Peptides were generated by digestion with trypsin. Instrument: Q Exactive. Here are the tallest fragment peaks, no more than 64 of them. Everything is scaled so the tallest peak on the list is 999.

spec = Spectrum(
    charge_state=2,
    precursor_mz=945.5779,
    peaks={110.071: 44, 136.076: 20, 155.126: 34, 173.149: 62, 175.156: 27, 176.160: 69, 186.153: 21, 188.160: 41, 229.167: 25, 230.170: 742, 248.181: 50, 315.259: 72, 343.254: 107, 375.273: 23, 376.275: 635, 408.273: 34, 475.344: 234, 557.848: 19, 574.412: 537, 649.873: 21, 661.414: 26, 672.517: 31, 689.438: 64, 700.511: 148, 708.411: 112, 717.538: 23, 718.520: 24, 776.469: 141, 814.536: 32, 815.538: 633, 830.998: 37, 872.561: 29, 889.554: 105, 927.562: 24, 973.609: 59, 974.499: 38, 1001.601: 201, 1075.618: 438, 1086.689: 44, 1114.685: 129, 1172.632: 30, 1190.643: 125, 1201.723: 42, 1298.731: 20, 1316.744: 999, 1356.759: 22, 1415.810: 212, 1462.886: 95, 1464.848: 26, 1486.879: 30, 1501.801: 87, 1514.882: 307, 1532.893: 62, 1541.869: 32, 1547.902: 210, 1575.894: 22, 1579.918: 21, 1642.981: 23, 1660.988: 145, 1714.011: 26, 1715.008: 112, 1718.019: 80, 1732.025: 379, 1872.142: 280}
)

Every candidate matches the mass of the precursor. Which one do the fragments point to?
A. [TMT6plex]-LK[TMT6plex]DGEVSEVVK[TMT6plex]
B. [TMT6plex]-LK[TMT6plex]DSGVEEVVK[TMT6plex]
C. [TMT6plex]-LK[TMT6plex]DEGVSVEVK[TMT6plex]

A = [TMT6plex]-LK[TMT6plex]DGEVSEVVK[TMT6plex]. Count the b and y ions that match: 16 for A, 13 for B and 13 for C.

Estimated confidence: 99%
Peak assignments: 1316.744 [b8]; 230.170 [cleaved tag]; 376.275 [y1]; 815.538 [b3]; 574.412 [y3]; 1075.618 [y8]; 1514.882 [b10]; 475.344 [y2]; 1415.810 [b9]; 1547.902 [y10]; 1001.601 [b5]; 700.511 [b2]; 1190.643 [y9]; 708.411 [b9++]; 343.254 [b1]; 889.554 [y6]; 315.259 [a1]; 973.609 [a5]; 672.517 [a2]; 1486.879 [a10]; 1172.632 [y9-H2O]; 872.561 [b4]; 649.873 [b8-H2O++]; 1298.731 [b8-H2O]